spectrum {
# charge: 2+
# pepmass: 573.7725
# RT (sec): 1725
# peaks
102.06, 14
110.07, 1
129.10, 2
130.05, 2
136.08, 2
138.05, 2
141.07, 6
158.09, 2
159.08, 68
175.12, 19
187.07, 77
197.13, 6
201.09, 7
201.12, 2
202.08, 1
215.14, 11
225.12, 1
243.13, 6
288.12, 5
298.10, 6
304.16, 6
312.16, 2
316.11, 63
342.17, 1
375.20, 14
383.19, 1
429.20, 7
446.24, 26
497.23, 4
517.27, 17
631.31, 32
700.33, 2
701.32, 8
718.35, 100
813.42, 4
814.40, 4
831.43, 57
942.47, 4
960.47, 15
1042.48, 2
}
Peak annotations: 175.12 y1, 304.16 y2, 375.20 y3, 446.24 y4, 517.27 y5, 631.31 y6, 718.35 y7, 831.43 y8, 960.47 y9, 187.07 b2, 316.11 b3, 429.20 b4, 158.09 y1-NH3, 700.33 y7-H2O, 813.42 y8-H2O, 814.40 y8-NH3, 942.47 y9-H2O, 298.10 b3-H2O, 159.08 a2, 288.12 a3, 201.09 internal AE, 201.12 internal LS, 202.08 internal SN, 215.14 internal EL-CO, 225.12 internal EL-H2O, 243.13 internal EL, 102.06 immonium E
Proposed peptides:
1. DAELSNAAAER | 0.99
PTMs: none
Molecular formula: C45H75N15O20
Calculated monoisotopic mass: 1145.5313 Da
Error: -0.7 ppm
Matched intensity: 93%
Cleavages seen: 9 of 10
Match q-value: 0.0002
Order not fixed by the main ion series: D1-A2

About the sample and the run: Protein digestion was performed with trypsin. Precursors were fragmented using HCD; instrument: Q Exactive HF.